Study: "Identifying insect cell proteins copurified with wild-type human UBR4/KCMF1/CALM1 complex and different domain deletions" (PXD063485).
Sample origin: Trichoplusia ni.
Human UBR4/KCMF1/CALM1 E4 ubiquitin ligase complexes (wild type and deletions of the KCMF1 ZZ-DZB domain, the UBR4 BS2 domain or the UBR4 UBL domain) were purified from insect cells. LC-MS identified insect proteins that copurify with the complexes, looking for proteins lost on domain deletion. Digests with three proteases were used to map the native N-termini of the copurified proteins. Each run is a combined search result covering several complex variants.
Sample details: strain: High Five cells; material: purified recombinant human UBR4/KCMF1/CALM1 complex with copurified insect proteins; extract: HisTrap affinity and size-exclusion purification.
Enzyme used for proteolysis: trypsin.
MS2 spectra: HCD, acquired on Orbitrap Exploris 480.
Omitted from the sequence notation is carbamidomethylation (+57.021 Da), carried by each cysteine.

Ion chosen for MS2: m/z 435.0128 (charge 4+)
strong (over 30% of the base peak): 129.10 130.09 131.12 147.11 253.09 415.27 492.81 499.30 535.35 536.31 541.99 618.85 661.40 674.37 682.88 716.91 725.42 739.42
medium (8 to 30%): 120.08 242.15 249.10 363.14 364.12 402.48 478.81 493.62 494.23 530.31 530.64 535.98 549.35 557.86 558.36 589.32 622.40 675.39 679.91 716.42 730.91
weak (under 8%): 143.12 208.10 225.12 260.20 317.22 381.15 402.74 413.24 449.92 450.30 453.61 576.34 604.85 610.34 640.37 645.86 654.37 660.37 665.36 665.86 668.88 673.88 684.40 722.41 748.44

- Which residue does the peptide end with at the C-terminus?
  Lysine [K].

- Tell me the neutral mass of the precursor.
  With 1.00728 as the proton mass, (m/z − 1.00728) × 4 = 1736.022 Da.

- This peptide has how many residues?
  The peptide has 15 residues.

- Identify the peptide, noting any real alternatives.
  1. IQHDIRGARIFIGIK - confident

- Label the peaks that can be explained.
  y1-NH3 at 130.09; y13^3 at 499.30; y11^3 at 415.27; y1 at 147.11; y1-H2O at 129.10; b13^2 at 739.42; y14^3 at 541.99; y11^2 at 622.40; b13-NH3^2 at 730.91; b4 at 494.23; y12^2 at 679.91; F immonium at 120.08; b2 at 242.15; y13^2 at 748.44; y12^3 at 453.61; b2-NH3 at 225.12; y2 at 260.20; y3 at 317.22; int. QHD at 381.15; b11-NH3^2 at 645.86; b11^2 at 654.37